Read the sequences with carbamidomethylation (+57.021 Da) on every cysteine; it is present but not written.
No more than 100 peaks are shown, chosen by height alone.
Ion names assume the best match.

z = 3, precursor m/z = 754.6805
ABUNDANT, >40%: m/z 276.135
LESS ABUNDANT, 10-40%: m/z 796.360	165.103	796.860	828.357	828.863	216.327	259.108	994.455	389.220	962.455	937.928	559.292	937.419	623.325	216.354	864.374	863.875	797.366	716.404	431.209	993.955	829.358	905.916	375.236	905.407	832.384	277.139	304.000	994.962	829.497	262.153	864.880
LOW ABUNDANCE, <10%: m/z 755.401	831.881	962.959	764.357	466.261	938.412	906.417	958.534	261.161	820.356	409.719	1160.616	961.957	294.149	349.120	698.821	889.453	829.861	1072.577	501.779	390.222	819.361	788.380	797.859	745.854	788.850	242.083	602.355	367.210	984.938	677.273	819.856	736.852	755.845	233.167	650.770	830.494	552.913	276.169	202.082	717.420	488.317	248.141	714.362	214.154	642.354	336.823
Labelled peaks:
- b2, 276.135
- y13-CH4SO 2+, 796.360
- y13-CH4SO 2+ iso1, 796.860
- y13 2+, 828.357
- y13 2+ iso1, 828.863
- b2-NH3, 259.108
- y16 2+ iso1, 994.455
- b3, 389.220
- y15 2+ iso1, 937.928
- y15 2+, 937.419
- y14 2+ iso1, 864.374
- y14 2+, 863.875
- y13-CH4SO 2+ iso2, 797.366
- y3, 431.209
- y16 2+, 993.955
- y13 2+ iso2, 829.358
- y14-CH4SO 2+ iso1, 832.384
- b2 iso1, 277.139
- y16 2+ iso2, 994.962
- y14 2+ iso2, 864.880
- y14-CH4SO 2+, 831.881
- y13-H2O 2+ iso2, 820.356
- y16-CH4SO 2+, 961.957
- y2, 294.149
- y13 2+ iso3, 829.861
- b3 iso1, 390.222
- y13-H2O 2+, 819.361
- y3-CH4SO, 367.210
- b16 2+, 984.938
- y5, 677.273
- y13-H2O 2+ iso1, 819.856
- a2, 248.141
Suggested sequence: FQIFAPNQQQM[+15.9949]HVMDHM[+15.9949]K, 90%
Mods: oxidation on M11 and oxidation on M17; Elemental formula: C98H148N28O28S3; Precursor mass error: +0.7 ppm; Bonds covered: 7 of 17; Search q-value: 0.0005; Protein: ES1 protein, mitochondrial (es1, Q90257); Residues: 70-87; Protein's organism: Danio rerio; Observed mass: 2261.020 Da; Residues whose order the peaks leave open: F1-Q2, P6-V13, M14-D15, M17-K18
Apparently also in the isolation window: SGGM[+15.9949]SNELNNIISR [z=2] - b3 202.082, y2 262.153, b4 349.120, y3 375.236, y4 488.317, y6 716.404, y7 829.497, y8 958.534, y9 1072.577

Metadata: The sample was sourced from Danio rerio. Study of the role of Bbs1/BBSome in zebrafish photoreceptor outer segment protein composition. Outer segments were mechanically isolated and sucrose-gradient enriched from adult (5 month) zygotic bbs1 mutants and wild-type sibling controls (4 pooled samples each) and analysed by label-free quantitative proteomics. Recorded for this sample: material: photoreceptor outer segments (retina); genotype: wild type sibling; time: adult, 5 months; extract: sucrose gradient enriched outer segments. The peptides come from proteins digested with trypsin. Spectra were acquired by HCD fragmentation; the instrument was Q Exactive HF.